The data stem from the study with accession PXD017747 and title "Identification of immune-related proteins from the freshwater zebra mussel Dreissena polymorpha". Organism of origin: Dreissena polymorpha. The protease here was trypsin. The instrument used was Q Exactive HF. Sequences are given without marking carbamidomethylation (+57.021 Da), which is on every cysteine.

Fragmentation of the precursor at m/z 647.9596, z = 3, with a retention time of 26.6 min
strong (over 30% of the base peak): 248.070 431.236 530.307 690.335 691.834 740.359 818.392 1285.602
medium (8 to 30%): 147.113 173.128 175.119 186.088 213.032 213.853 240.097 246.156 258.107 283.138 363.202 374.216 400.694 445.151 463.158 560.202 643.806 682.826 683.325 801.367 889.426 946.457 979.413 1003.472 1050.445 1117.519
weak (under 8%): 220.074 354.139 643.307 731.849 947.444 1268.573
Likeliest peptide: SCTNPPPANGGAQCVGQAR
Estimated confidence: almost certain, 99%
Modifications: only the fixed ones
Calculated mass: 1940.8581 Da
Precursor error: -0.6 ppm
Intensity explained: 78%
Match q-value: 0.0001
Neutral mass: 1940.857 Da
Matched peaks: 175.12 y1, 186.09 AN internal, 220.07 a2, 246.16 y2, 248.07 b2, 283.14 PAN internal, 363.20 PPPA internal, 374.22 y3, 431.24 y4, 445.15 b4-H2O, 463.16 b4, 530.31 y5, 643.31 y13++, 683.33 y14-NH3++, 690.34 y6, 691.83 y14++, 731.85 y15-NH3++, 740.36 y15++, 801.37 y7-NH3, 818.39 y7, 889.43 y8, 946.46 y9, 1003.47 y10, 1117.52 y11, 1268.57 y13-NH3, 1285.60 y13